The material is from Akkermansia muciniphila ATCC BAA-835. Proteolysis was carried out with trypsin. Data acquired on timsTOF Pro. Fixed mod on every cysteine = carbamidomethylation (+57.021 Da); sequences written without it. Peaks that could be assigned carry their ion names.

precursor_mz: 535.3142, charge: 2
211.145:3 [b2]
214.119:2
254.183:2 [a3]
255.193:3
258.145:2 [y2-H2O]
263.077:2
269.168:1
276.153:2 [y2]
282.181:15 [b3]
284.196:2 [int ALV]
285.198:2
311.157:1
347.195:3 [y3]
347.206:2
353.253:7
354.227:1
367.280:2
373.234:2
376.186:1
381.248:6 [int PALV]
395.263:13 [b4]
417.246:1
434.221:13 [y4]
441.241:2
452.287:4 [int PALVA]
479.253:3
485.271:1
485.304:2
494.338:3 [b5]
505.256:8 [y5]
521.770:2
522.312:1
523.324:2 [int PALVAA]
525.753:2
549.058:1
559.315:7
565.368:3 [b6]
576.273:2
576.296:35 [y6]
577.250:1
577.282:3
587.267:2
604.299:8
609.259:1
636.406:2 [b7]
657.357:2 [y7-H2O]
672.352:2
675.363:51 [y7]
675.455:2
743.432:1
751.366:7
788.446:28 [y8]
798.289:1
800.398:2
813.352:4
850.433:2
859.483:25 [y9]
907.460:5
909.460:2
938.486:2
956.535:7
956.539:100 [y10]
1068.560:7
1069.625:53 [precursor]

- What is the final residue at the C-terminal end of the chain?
  Lysine [K].

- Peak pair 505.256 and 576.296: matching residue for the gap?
  The two peaks differ by 71.040; this matches alanine (A), residue mass 71.037.

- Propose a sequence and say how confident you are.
  LPALVAASAEK, probability 99%

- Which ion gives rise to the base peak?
  m/z 956.539 is labelled y10, which refers to the last 10 residues (PALVAASAEK), charge 1+.

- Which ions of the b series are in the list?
  b2, b3, b4, b5, b6 and b7.

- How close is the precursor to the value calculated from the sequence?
  The theoretical value, m/z 535.3162, yields a relative error of -3.8 ppm.

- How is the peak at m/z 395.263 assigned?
  m/z 395.263 corresponds to b4, i.e. the first 4 residues (LPAL), charge 1+.